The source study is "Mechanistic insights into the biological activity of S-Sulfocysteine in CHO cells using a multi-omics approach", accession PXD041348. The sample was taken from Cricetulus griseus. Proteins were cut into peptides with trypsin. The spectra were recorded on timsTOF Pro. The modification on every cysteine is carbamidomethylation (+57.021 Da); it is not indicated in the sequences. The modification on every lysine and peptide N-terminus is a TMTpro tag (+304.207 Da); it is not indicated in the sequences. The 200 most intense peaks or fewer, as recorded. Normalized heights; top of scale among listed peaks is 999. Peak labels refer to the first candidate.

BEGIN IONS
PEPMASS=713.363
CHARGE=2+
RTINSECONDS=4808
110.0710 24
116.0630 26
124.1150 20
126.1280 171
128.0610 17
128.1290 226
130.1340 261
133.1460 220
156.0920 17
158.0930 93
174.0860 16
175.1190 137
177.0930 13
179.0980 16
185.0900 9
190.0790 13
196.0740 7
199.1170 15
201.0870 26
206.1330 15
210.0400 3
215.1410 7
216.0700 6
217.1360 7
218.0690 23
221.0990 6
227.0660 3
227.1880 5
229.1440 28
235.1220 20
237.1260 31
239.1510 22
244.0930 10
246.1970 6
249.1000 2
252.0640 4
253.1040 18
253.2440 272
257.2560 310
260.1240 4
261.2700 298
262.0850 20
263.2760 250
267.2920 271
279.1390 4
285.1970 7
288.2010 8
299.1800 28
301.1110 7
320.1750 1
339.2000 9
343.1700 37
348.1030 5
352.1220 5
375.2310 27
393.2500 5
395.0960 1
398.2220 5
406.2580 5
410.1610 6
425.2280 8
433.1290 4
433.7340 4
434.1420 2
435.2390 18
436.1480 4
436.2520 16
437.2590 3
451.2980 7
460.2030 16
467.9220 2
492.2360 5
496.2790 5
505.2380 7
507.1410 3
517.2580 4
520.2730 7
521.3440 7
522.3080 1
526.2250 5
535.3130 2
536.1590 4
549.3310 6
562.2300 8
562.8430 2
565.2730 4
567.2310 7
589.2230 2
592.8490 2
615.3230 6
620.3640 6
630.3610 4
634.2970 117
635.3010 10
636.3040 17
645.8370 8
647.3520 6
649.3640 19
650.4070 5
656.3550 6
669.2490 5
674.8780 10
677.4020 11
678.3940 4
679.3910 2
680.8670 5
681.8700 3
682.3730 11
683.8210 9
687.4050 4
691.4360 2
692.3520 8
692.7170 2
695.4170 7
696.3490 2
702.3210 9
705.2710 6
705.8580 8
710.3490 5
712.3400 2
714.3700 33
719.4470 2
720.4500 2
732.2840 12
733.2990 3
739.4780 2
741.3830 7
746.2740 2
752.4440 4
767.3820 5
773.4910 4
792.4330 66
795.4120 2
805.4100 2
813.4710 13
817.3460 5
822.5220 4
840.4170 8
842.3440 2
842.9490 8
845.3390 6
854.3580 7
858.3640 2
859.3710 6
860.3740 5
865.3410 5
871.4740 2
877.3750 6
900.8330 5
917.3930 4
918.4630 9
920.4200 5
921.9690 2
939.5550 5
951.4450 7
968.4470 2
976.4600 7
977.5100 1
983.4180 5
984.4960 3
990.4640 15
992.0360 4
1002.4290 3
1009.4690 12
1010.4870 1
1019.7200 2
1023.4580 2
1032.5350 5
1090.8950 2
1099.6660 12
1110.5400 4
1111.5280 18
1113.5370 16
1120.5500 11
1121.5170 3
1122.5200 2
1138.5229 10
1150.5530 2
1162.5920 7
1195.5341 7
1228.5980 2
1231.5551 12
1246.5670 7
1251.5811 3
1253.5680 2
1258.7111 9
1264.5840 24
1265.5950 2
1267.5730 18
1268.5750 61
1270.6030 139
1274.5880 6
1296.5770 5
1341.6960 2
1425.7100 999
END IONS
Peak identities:
tag reporter	126.1280
tag reporter	128.1290
tag reporter	130.1340
tag reporter	133.1460
y1-NH3	158.0930
y1	175.1190
y2	288.2010
b1	436.2520
b1 isotope	437.2590
a2	521.3440
b2	549.3310
y5	634.2970
y5 isotope	635.3010
b3	677.4020
y6-NH3	732.2840
b4	792.4330
y7-H2O	859.3710
y7-H2O isotope	860.3740
y7	877.3750
y8	990.4640
b6	1009.4690
b7	1138.5229
b8	1251.5811
parent	1425.7100
Candidates, best first: {"MLQDGCELR": 0.90}
Mods: only the fixed ones
Molecular formula: C52[13C]7H101N15[15N]2O19S2
Bonds covered: 7 of 8
Stretches of unproven order: G5-C6